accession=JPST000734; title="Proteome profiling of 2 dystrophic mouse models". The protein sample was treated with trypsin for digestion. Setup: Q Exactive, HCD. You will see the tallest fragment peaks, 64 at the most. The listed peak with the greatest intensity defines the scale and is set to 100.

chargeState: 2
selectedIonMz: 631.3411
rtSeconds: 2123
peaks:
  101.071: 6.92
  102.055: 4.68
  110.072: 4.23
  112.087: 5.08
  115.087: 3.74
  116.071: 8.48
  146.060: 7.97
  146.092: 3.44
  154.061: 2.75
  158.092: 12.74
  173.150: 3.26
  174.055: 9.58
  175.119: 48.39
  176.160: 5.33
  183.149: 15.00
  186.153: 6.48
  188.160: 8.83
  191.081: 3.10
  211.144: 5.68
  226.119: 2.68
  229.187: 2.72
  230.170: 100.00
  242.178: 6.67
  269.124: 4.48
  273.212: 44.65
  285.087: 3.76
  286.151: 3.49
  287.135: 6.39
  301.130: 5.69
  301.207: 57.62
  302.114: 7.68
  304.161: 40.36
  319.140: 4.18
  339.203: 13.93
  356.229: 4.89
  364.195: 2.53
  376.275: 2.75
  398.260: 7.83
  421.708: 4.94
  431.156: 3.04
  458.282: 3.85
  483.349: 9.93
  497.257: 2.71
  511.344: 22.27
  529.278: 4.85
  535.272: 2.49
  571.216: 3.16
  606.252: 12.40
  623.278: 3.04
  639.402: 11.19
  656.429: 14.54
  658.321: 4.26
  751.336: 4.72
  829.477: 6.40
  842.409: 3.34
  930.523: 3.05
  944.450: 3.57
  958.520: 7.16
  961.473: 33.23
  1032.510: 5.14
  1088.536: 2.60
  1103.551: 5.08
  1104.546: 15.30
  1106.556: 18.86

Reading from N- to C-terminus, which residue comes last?
Arginine (R).

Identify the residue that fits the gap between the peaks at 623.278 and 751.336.
Difference 128.058, in line with glutamine (Q) (residue mass 128.059).

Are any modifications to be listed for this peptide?
Yes, it has a TMT 6/10/11-plex tag on the N-terminus and oxidation to kynurenine on W5.

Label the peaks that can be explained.
175.119	y1 +R
304.161	y2 +E
623.278	y4 +W[Trp->Kynurenin]E
751.336	y5 +Q
961.473	y7 +PI
301.207	b1 +[TMT6plex]-A
398.260	b2 +P
511.344	b3 +I
639.402	b4 +Q
829.477	b5 +W[Trp->Kynurenin]
958.520	b6 +E
158.092	y1-NH3
286.151	y2-H2O
287.135	y2-NH3
606.252	y4-NH3
944.450	y7-NH3
273.212	a1
483.349	a3
930.523	a6
183.149	internal PI-CO
211.144	internal PI
319.140	internal QW[Trp->Kynurenin]
339.203	internal PIQ
529.278	internal PIQW[Trp->Kynurenin]
658.321	internal PIQW[Trp->Kynurenin]E
101.071	immonium Q
102.055	immonium E
112.087	immonium R-NH3
230.170	intact tag

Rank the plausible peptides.
[TMT6plex]-APIQW[Trp->Kynurenin]EER
Certainty: 0.90

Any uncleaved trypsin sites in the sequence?
The peptide contains none.

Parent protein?
Isocitrate dehydrogenase [NAD] subunit alpha, mitochondrial (Idh3a, Q9D6R2), residues 59 to 66.

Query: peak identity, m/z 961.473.
The ion at m/z 961.473 is y7, corresponding to the last 7 residues (PIQWEER), charge 1+.